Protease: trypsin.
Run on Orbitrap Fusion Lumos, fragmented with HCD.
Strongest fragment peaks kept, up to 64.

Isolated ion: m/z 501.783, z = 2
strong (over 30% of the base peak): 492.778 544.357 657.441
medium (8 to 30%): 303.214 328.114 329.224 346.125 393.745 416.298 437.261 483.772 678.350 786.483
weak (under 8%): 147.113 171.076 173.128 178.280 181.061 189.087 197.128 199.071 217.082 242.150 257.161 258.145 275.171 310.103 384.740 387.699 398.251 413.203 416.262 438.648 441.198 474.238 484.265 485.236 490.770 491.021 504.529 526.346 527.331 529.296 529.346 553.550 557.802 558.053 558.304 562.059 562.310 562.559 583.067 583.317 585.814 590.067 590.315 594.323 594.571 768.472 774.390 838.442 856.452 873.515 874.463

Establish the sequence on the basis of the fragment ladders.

With m/z 501.783 and charge 2+, the precursor has a neutral mass of 1001.551 Da.

Start at 19.018 (water plus a proton) and follow the y series from the C-terminus:
y1 147.113: +128.095 = K
y2 303.214: +156.101 = R
y3 416.298: +113.084 = L/I
y4 544.357: +128.059 = Q
y5 657.441: +113.084 = L/I
y6 786.483: +129.042 = E
y7 873.515: +87.032 = S
Delta (MH+ - last y): 129.04 = E

The b ladder begins at 1.007 (a proton) and is read from the N-terminus:
b2 217.082: +216.075 = a mass that would fit D + T, or E + S
b3 346.125: +129.043 = E
b? 856.452: +510.327 = an unassigned stretch
Going from the last b ion to the whole peptide (MH+ minus water): 128.10 = K

The peptide that matches is ESEIQLRK, with a calculated mass of 1001.551 Da. Caveat: nothing in these steps tells L from I.

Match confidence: 99%
Annotated peaks: 147.11 -> y1; 189.09 -> a2; 199.07 -> b2-H2O; 217.08 -> b2; 242.15 -> internal IQ; 303.21 -> y2; 328.11 -> b3-H2O; 329.22 -> y5++; 346.13 -> b3; 384.74 -> y6-H2O++; 393.75 -> y6++; 398.25 -> internal QLR; 416.30 -> y3; 437.26 -> y7++; 441.20 -> b4-H2O; 492.78 -> precursor-H2O++; 526.35 -> y4-H2O; 527.33 -> y4-NH3; 544.36 -> y4; 657.44 -> y5; 768.47 -> y6-H2O; 786.48 -> y6; 838.44 -> b7-H2O; 856.45 -> b7; 873.52 -> y7